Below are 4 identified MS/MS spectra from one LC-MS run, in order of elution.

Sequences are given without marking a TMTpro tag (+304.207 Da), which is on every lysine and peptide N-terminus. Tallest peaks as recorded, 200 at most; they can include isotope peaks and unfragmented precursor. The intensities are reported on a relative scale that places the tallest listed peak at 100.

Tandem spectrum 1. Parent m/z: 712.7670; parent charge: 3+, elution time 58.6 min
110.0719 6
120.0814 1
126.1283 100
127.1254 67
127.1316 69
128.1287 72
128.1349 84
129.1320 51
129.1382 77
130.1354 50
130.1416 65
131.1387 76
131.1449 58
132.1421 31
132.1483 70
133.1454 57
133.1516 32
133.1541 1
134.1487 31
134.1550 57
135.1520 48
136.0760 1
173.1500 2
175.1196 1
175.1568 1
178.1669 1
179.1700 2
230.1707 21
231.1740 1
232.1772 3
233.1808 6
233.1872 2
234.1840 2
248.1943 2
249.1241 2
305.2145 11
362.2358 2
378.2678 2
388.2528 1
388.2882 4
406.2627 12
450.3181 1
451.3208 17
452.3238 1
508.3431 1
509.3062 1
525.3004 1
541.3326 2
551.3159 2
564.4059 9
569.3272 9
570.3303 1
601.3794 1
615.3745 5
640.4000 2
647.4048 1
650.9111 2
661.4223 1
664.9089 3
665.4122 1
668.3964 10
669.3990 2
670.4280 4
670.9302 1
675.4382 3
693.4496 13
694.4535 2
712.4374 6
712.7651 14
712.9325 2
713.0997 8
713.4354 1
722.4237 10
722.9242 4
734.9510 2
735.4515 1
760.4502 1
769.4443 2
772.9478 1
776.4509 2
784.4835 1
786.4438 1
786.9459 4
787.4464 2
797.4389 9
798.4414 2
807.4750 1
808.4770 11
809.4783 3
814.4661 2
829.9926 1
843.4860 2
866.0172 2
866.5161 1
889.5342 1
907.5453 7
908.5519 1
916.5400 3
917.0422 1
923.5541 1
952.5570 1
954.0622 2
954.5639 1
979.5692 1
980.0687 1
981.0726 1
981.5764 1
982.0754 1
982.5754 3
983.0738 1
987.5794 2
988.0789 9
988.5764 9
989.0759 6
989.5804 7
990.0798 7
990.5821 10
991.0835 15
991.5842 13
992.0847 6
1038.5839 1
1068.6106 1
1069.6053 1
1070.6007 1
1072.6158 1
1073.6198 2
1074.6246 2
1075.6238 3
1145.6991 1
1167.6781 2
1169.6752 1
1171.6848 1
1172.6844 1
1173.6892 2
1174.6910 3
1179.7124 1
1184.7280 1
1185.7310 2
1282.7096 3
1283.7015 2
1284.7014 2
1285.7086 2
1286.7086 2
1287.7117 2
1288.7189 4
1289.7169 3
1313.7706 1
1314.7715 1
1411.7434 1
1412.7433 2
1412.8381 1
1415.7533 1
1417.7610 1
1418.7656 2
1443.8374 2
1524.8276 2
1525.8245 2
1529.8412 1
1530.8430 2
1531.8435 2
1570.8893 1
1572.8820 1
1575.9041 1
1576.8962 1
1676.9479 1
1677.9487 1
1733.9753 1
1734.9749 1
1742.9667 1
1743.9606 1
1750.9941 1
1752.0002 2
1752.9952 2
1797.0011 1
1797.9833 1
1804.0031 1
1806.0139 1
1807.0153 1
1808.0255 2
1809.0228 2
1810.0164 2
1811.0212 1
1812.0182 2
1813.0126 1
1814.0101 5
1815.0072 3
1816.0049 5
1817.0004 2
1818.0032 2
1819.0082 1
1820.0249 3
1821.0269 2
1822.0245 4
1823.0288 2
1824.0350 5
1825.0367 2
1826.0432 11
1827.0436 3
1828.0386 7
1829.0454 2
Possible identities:
* TYVEKVDELK: 99%
Calculated monoisotopic mass: 2135.2660 Da; Precursor error: +6.2 ppm; Precursor neutral mass: 2135.279 Da
Fragment matches:
  126.13 reporter ion
  128.13 reporter ion
  129.14 reporter ion
  131.14 reporter ion
  128.13 reporter ion
  132.15 reporter ion
  127.13 reporter ion
  127.13 reporter ion
  130.14 reporter ion
  131.14 reporter ion
  134.16 reporter ion
  133.15 reporter ion
  129.13 reporter ion
  130.14 reporter ion
  135.15 reporter ion
  133.15 reporter ion
  132.14 reporter ion
  134.15 reporter ion
  451.32 y1
  712.77 parent^3+
  693.45 y3
  406.26 b1
  305.21 whole tag
  808.48 y4
  668.40 b3
  722.42 b7^2+
  797.44 b4
  569.33 b2
  564.41 y2
  713.10 parent^3+ iso1
  907.55 y5
  615.37 b5^2+
  722.92 b7^2+ iso1
  786.95 b8^2+
  670.43 y6^2+
  675.44 y3-18
  809.48 y4 iso1
  664.91 b6^2+
  866.02 y9^2+
  551.32 b2-18
  378.27 a1
  541.33 a2
  843.49 b9^2+
  640.40 a3
  734.95 y7^2+
  787.45 b8^2+ iso1
  1443.84 b7
  694.45 y3 iso1
  776.45 int(EKVD)
  669.40 b3 iso1
  769.44 a4
  798.44 b4 iso1
  1572.88 b8
  570.33 b2 iso1
  866.52 y9^2+ iso1
  670.93 y6^2+ iso1
  713.44 parent^3+ iso2
  452.32 y1 iso1
  784.48 y8^2+
  647.40 int(KVD)
  735.45 y7^2+ iso1
  908.55 y5 iso1
  133.15 reporter ion
  665.41 b6^2+ iso1
  136.08 imm Y
  661.42 y6-18^2+
  889.53 y5-18

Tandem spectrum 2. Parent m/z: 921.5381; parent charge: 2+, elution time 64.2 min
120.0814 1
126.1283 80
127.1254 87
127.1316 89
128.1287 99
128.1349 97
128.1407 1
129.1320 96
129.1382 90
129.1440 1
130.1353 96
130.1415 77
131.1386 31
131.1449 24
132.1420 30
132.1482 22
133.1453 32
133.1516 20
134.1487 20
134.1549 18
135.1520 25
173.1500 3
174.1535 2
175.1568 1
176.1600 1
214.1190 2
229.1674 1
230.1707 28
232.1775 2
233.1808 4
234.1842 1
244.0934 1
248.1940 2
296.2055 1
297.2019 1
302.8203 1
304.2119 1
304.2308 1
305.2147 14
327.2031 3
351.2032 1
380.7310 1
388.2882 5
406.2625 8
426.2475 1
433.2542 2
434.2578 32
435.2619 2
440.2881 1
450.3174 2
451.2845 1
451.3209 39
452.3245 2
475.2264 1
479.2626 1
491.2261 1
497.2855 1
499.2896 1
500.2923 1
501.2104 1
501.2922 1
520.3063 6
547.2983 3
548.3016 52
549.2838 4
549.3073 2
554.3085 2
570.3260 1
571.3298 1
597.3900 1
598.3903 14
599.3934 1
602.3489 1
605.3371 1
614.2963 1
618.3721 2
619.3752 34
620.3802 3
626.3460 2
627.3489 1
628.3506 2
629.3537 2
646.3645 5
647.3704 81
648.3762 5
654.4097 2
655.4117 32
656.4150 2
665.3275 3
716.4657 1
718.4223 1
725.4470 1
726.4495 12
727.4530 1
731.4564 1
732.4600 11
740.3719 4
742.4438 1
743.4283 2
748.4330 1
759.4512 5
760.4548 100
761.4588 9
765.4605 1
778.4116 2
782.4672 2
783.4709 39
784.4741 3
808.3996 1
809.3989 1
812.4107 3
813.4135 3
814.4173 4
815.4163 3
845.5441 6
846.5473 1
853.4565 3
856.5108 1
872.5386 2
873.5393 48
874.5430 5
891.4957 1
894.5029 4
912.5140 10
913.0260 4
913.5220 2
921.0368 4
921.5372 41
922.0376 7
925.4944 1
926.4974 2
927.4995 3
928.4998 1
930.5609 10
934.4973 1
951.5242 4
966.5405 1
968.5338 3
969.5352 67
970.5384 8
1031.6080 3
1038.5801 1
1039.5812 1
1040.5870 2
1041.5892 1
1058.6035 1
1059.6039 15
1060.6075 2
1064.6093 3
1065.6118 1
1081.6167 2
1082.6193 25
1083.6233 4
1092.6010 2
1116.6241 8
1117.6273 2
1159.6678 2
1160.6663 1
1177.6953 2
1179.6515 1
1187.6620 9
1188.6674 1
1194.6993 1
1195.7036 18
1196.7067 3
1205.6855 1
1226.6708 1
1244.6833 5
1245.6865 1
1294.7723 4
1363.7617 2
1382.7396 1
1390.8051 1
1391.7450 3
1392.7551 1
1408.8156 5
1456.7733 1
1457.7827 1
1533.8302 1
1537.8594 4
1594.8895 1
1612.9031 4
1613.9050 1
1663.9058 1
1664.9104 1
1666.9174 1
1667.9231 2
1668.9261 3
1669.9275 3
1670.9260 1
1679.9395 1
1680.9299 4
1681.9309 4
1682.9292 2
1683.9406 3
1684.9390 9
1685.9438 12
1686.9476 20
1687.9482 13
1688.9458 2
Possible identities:
* ENVLIGEGAGFK: 99%
Calculated monoisotopic mass: 1841.0544 Da; Precursor error: +3.9 ppm; Precursor neutral mass: 1841.062 Da
Fragment matches:
  760.45 b4
  128.13 reporter ion
  128.13 reporter ion
  129.13 reporter ion
  130.14 reporter ion
  129.14 reporter ion
  127.13 reporter ion
  127.13 reporter ion
  647.37 b3
  126.13 reporter ion
  130.14 reporter ion
  969.54 y7
  548.30 b2
  873.54 b5
  921.54 parent^2+
  783.47 y5
  451.32 y1
  619.38 a3
  133.15 reporter ion
  434.26 b1
  655.41 y3
  131.14 reporter ion
  132.14 reporter ion
  1082.62 y8
  135.15 reporter ion
  131.14 reporter ion
  132.15 reporter ion
  133.15 reporter ion
  134.15 reporter ion
  134.15 reporter ion
  1195.70 y9
  1059.60 b7
  305.21 whole tag
  598.39 y2
  726.45 y4
  732.46 a4
  930.56 b6
  912.51 y6
  761.46 b4 iso1
  1187.66 b9
  970.54 y7 iso1
  1116.62 b8
  406.26 a1
  922.04 parent^2+ iso1
  845.54 a5
  520.31 a2
  648.38 b3 iso1
  1408.82 y11
  874.54 b5 iso1
  1244.68 b10
  1083.62 y8 iso1
  951.52 y7-18
  894.50 y6-18
  1294.77 y10
  1391.75 b11
  327.20 int(NVL)
  1031.61 a7
  784.47 y5 iso1
  1196.71 y9 iso1
  620.38 a3 iso1
  1064.61 y8-18
  214.12 int(NV)
  549.31 b2 iso1
  1060.61 b7 iso1
  1363.76 a11
  743.43 b4-17
  1177.70 y9-18
  656.42 y3 iso1
  452.32 y1 iso1
  1159.67 a9
  1117.63 b8 iso1
  435.26 b1 iso1
  913.52 y6 iso1
  599.39 y2 iso1
  244.09 int(GEG)
  742.44 b4-18
  856.51 b5-17
  1065.61 y8-18 iso1
  727.45 y4 iso1
  1245.69 b10 iso1
  128.14 reporter ion
  120.08 imm F
  129.14 reporter ion
  1226.67 b10-18
  1160.67 a9 iso1
  846.55 a5 iso1
  1392.76 b11 iso1
  1390.81 y11-18
  440.29 int(NVLI)
  1188.67 b9 iso1

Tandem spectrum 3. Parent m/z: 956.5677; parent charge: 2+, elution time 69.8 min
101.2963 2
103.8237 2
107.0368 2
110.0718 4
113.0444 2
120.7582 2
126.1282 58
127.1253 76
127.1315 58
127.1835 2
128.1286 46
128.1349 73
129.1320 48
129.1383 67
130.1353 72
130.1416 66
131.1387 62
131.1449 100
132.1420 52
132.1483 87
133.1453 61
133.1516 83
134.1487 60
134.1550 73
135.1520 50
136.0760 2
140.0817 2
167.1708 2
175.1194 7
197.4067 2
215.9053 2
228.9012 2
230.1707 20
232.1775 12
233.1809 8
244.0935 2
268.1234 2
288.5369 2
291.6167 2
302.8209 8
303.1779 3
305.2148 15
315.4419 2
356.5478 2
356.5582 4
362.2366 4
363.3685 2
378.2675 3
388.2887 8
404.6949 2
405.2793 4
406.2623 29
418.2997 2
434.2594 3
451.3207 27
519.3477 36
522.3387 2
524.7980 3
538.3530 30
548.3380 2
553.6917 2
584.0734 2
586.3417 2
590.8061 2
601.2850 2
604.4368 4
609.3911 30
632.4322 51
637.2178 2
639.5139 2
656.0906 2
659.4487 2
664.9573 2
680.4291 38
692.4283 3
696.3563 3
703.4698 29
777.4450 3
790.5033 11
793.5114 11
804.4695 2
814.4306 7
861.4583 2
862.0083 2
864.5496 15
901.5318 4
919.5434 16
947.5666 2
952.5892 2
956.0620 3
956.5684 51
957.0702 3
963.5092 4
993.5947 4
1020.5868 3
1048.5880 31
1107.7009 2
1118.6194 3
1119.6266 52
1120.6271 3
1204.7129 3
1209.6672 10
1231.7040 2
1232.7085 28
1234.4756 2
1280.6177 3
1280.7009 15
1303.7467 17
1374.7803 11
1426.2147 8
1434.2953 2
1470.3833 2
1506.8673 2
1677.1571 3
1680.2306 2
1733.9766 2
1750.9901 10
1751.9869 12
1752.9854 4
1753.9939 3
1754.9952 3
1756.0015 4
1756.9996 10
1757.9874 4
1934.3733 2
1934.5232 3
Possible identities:
* TLLASEEAIAASK: 99%
Calculated monoisotopic mass: 1911.1174 Da; Precursor error: +1.8 ppm; Precursor neutral mass: 1911.121 Da
Fragment matches:
  131.14 reporter ion
  132.15 reporter ion
  133.15 reporter ion
  127.13 reporter ion
  128.13 reporter ion
  134.16 reporter ion
  130.14 reporter ion
  129.14 reporter ion
  130.14 reporter ion
  131.14 reporter ion
  133.15 reporter ion
  134.15 reporter ion
  126.13 reporter ion
  127.13 reporter ion
  1119.63 b8
  132.14 reporter ion
  956.57 parent^2+
  632.43 b3
  135.15 reporter ion
  129.13 reporter ion
  128.13 reporter ion
  680.43 y4
  519.35 b2
  1048.59 b7
  538.35 y2
  609.39 y3
  406.26 b1
  703.47 b4
  1232.71 b9
  451.32 y1
  1303.75 b10
  919.54 b6
  305.21 whole tag
  1280.70 y10
  864.55 y6
  790.50 b5
  1374.78 b11
  793.51 y5
  1209.67 y9
  604.44 a3
  993.59 y7
  901.53 b6-18
  1204.71 a9
  1020.59 a7
  1120.63 b8 iso1
  378.27 a1
  957.07 parent^2+ iso1
  1506.87 y12
  947.57 parent-18^2+

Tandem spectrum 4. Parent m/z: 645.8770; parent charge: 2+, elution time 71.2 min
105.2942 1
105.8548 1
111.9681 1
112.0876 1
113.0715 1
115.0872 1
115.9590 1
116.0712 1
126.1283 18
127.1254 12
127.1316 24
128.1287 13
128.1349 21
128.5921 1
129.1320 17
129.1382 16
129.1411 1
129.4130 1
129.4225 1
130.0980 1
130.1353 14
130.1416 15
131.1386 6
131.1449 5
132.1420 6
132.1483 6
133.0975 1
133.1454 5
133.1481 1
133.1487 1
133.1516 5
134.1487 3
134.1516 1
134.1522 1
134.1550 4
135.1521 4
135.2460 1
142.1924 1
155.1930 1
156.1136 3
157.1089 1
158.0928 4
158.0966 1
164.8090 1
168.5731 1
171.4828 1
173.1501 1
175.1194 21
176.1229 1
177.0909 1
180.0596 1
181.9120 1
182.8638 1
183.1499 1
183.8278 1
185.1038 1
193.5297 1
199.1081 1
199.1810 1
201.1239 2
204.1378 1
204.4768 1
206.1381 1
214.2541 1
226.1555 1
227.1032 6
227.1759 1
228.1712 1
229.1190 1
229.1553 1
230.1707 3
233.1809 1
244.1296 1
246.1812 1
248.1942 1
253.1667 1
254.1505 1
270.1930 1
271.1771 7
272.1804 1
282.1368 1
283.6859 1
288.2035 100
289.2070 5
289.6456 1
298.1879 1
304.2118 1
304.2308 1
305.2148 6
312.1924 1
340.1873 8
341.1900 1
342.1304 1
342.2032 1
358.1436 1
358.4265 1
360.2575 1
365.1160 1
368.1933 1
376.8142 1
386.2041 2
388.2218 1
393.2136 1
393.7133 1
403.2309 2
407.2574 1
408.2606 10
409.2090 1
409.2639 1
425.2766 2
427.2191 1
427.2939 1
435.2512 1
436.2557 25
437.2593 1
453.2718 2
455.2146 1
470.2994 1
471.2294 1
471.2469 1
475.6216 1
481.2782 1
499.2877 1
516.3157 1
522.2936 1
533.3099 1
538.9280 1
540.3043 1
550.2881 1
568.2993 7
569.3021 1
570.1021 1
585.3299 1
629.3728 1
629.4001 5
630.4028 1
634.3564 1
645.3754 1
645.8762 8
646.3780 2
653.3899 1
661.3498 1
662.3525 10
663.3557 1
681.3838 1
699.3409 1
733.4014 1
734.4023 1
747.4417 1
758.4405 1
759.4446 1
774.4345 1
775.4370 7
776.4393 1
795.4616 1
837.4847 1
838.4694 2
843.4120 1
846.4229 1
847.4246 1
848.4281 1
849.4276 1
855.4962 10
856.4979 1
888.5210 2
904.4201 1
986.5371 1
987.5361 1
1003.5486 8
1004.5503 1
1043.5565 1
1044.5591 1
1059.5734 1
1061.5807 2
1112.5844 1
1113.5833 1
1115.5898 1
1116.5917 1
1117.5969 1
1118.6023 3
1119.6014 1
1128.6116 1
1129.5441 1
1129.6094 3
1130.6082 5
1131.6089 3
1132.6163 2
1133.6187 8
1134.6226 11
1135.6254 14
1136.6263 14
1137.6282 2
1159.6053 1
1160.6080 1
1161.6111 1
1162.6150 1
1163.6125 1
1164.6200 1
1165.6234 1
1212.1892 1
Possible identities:
* MPELIDIR: 99%
Calculated monoisotopic mass: 1289.7338 Da; Precursor error: +4.4 ppm; Precursor neutral mass: 1289.739 Da
Fragment matches:
  288.20 y2
  436.26 b1
  127.13 reporter ion
  175.12 y1
  128.13 reporter ion
  126.13 reporter ion
  129.13 reporter ion
  129.14 reporter ion
  130.14 reporter ion
  130.14 reporter ion
  128.13 reporter ion
  127.13 reporter ion
  408.26 a1
  662.35 b3
  855.50 y7
  340.19 int(PEL)
  645.88 parent^2+
  1003.55 b6
  271.18 y2-17
  568.30 int(PELID)
  775.44 b4
  227.10 int(PE)
  131.14 reporter ion
  305.21 whole tag
  132.14 reporter ion
  132.15 reporter ion
  629.40 y5
  131.14 reporter ion
  289.21 y2 iso1
  133.15 reporter ion
  133.15 reporter ion
  134.16 reporter ion
  158.09 y1-17
  135.15 reporter ion
  134.15 reporter ion
  646.38 parent^2+ iso1
  453.27 int(PELI)
  386.20 y3-17
  403.23 y3
  201.12 int(ID-28)
  888.52 b5
  838.47 y7-17
  856.50 y7 iso1
  342.20 int(LID)
  747.44 a4
  634.36 a3
  229.12 int(ID)
  199.11 int(PE-28)
  270.19 y2-18
  437.26 b1 iso1
  1004.55 b6 iso1
  112.09 imm R-17
  157.11 y1-18
  776.44 b4 iso1
  681.38 int(PELIDI)
  499.29 y4-17
  663.36 b3 iso1
  837.48 y7-18
  176.12 y1 iso1
  630.40 y5 iso1
  516.32 y4
  199.18 int(LI-28)
  471.25 int(ELID)
  129.14 reporter ion
  341.19 int(PEL) iso1
  533.31 b2
  569.30 int(PELID) iso1
  758.44 y6
  409.26 a1 iso1
  133.15 reporter ion
  227.18 int(LI)
  134.15 reporter ion
  133.15 reporter ion
  134.15 reporter ion
  272.18 y2-17 iso1
  759.44 y6 iso1

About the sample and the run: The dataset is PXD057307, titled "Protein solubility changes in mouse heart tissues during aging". The sample was taken from Mus musculus. The study examines how protein solubility changes in mouse heart tissue with aging, profiling soluble and insoluble protein fractions. Samples from different ages were labeled with 18-plex TMT, pooled and fractionated, so each run holds all conditions. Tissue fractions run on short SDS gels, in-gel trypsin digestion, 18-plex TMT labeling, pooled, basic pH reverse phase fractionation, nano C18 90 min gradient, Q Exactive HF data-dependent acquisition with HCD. The sample: material: heart tissue; fraction: 40. Protease for the digest: trypsin. Instrument: Q Exactive HF; fragmentation: HCD.